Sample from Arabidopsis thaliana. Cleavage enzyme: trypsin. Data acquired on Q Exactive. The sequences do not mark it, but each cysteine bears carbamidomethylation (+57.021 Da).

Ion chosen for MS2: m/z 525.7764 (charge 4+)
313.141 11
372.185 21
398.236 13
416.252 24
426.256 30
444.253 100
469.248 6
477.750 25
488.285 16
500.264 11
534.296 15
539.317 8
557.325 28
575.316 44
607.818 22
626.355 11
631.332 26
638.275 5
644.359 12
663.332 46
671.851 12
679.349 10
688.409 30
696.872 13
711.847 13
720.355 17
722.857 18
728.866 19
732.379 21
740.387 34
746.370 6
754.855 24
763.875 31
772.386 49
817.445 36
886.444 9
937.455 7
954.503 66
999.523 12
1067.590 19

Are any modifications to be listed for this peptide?
Yes. To report: oxidation on M9.

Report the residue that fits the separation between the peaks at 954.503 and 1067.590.
Gap: 113.087 | Match: leucine or isoleucine (L/I) | Residue mass: 113.084

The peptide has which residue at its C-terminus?
K, lysine.

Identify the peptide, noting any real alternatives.
KDSIISNQM(ox)IHELSVQNK
Confidence: almost certain, 99%

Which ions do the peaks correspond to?
y4 = 488.285, y5 = 575.316, y6 = 688.409, y7 = 817.445, y8 = 954.503, y8++ = 477.750, y9 = 1067.590, y9++ = 534.296, y10++ = 607.818, y11++ = 671.851, y12++ = 728.866, y13++ = 772.386, b4 = 444.253, b5 = 557.325, b6 = 644.359, y3-NH3 = 372.185, y8-NH3++ = 469.248, y11-NH3++ = 663.332, y12-CH4SO++ = 696.872, y12-NH3++ = 720.355, y13-NH3++ = 763.875, b5-H2O = 539.317, b6-H2O = 626.355, b7-H2O = 740.387, a4 = 416.252